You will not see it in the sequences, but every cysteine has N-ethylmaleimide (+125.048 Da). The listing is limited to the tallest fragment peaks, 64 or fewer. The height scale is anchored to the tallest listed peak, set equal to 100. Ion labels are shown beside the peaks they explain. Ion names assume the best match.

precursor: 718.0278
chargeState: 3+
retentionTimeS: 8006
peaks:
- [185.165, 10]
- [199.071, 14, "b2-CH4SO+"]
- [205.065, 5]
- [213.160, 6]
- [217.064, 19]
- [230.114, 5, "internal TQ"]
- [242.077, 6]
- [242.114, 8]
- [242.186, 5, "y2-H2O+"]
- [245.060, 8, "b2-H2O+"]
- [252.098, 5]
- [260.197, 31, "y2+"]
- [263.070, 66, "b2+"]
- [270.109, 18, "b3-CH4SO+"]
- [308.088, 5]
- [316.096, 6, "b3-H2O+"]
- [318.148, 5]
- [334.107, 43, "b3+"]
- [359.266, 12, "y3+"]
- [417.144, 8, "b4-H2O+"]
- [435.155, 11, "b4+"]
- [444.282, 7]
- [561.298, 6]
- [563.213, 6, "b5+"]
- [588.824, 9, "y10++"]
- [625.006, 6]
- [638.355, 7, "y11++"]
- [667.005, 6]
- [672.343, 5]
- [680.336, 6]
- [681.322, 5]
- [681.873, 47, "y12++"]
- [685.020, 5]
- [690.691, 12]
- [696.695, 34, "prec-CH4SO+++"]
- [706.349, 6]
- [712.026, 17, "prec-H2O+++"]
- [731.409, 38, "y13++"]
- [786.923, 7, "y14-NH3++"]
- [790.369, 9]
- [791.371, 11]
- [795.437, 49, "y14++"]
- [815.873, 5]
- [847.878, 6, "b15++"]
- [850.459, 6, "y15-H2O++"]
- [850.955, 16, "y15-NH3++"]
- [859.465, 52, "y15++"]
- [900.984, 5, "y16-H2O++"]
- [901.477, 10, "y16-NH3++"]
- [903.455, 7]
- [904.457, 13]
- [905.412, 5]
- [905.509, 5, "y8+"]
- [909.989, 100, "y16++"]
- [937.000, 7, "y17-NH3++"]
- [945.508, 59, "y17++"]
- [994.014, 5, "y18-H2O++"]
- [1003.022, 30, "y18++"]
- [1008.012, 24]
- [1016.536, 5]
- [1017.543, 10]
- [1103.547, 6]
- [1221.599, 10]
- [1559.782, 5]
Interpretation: M(+15.99)DATQQVSVRDGEFNVVLK, probability 0.99
Modifications: oxidation on M1 | Molecular formula: C91H150N26O32S | Calculated mass: 2151.0630 Da | Share of listed intensity explained: 75% | Backbone bonds with an ion: 13 of 18 | Neutral mass: 2151.062 Da | Order not shown by the fragments: R10-D11, G12-N15, L18-K19
Likely co-fragmented peptide: VLGM(+15.99)LLNDAEVSR (2+, m/z 716.88): b2+ 213.16, y5+ 561.30, y7+ 790.37, y8+ 903.46, y9+ 1016.54

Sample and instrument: Organism of origin: Drosophila melanogaster. Peptides were generated by digestion with trypsin. How were the spectra acquired? On Q Exactive Plus, using HCD.